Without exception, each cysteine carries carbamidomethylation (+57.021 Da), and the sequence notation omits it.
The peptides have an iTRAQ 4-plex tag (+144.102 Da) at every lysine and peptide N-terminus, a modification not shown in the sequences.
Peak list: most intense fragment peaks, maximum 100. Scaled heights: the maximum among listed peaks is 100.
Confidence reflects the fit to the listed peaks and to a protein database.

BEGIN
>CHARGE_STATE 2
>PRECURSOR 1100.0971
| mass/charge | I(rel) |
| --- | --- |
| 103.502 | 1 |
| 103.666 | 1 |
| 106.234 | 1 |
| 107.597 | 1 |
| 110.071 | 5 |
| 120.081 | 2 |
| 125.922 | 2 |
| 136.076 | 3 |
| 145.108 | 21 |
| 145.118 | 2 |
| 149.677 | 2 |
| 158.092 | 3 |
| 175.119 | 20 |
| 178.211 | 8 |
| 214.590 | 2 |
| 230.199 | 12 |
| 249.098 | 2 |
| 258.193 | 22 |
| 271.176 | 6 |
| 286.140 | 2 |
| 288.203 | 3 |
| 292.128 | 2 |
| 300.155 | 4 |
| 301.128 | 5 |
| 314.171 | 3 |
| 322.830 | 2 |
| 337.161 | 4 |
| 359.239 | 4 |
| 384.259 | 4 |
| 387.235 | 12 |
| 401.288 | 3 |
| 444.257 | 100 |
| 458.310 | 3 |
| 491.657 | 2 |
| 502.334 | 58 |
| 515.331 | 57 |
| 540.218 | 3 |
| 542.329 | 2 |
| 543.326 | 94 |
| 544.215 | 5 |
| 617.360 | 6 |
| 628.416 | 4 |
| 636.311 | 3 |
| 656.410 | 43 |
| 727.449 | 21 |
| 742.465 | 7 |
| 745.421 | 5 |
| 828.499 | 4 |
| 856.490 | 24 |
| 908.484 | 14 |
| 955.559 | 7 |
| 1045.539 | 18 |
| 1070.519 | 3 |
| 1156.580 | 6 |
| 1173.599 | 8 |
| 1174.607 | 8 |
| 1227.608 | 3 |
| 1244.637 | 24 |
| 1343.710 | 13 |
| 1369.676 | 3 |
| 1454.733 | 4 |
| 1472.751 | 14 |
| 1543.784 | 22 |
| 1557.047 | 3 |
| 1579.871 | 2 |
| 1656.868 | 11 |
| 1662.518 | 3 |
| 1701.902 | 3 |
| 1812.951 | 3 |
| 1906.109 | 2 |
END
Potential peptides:
1) LEGVLAEVAQHYQDTLIR (very strong)
Molecular formula: C95[13C]3H159N26[15N]O30
Calculated mass: 2198.1817 Da
Explained intensity: 92%
Bond coverage: 17 of 17
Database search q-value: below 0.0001
From protein: Ras GTPase-activating-like protein IQGAP1 (Iqgap1, Q9JKF1)
Residues: 568-585
Observed mass: 2198.180 Da
Order not fixed by the main ion series: none
Peak identities:
* 175.119 = y1
* 288.203 = y2
* 401.288 = y3
* 502.334 = y4
* 617.360 = y5
* 745.421 = y6
* 908.484 = y7
* 1045.539 = y8
* 1173.599 = y9
* 1244.637 = y10
* 1343.710 = y11
* 1472.751 = y12
* 1543.784 = y13
* 1656.868 = y14
* 1812.951 = y16
* 258.193 = b1
* 387.235 = b2
* 444.257 = b3
* 543.326 = b4
* 656.410 = b5
* 727.449 = b6
* 856.490 = b7
* 955.559 = b8
* 158.092 = y1-NH3
* 271.176 = y2-NH3
* 384.259 = y3-NH3
* 1156.580 = y9-NH3
* 1227.608 = y10-NH3
* 1454.733 = y12-H2O
* 230.199 = a1
* 359.239 = a2
* 515.331 = a4
* 628.416 = a5
* 828.499 = a7
* 286.140 = int EGV
* 292.128 = int YQ
* 300.155 = int AEV
* 301.128 = int HY
* 314.171 = int LAE
* 337.161 = int AQH
* 544.215 = int HYQD
* 110.071 = immonium H
* 136.076 = immonium Y
* 145.108 = tag ion
* 1174.607 = y9 iso1

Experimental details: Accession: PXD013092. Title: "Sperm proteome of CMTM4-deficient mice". The sample derives from Mus musculus. Conditions of this sample: material: sperm; itraq mix: Cmtm4 knockout and wild type. Digestion enzyme: trypsin. What were the spectra measured on? Q Exactive.